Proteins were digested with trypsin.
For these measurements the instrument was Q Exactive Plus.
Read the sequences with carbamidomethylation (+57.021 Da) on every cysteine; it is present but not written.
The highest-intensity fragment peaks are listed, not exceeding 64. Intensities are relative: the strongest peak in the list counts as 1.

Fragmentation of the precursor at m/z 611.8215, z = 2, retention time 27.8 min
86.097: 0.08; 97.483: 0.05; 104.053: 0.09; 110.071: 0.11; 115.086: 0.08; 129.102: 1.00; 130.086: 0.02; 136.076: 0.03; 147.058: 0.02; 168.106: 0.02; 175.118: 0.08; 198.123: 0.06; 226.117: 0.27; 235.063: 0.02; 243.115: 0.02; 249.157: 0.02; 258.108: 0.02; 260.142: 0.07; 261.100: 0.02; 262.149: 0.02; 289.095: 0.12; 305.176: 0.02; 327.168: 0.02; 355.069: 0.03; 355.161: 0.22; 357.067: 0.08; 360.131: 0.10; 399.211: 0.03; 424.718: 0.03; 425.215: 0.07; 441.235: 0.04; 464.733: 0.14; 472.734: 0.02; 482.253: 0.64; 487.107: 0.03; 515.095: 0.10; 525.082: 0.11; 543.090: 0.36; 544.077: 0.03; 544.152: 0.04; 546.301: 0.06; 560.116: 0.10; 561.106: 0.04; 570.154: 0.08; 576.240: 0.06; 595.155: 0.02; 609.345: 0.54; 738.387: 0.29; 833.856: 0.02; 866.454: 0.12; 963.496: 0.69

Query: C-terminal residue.
Residue: arginine (R).

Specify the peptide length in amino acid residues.
The peptide is 10 residues long.

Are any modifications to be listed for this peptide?
No modifications to list.

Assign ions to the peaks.
86.097 [immonium L/I] | 104.053 [immonium M] | 110.071 [immonium H] | 175.118 [y1] | 198.123 [internal-PQ-CO] | 226.117 [internal-PQ] | 243.115 [b2-NH3] | 258.108 [internal-QE] | 260.142 [b2] | 262.149 [y2] | 305.176 [y5²⁺] | 355.161 [internal-PQE] | 399.211 [y3] | 424.718 [y7-H2O²⁺] | 425.215 [y7-NH3²⁺] | 472.734 [b8-NH3²⁺] | 482.253 [y8²⁺] | 546.301 [y9²⁺] | 609.345 [y5] | 738.387 [y6] | 866.454 [y7] | 963.496 [y8]

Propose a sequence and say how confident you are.
MKPQEPIHSR [99%]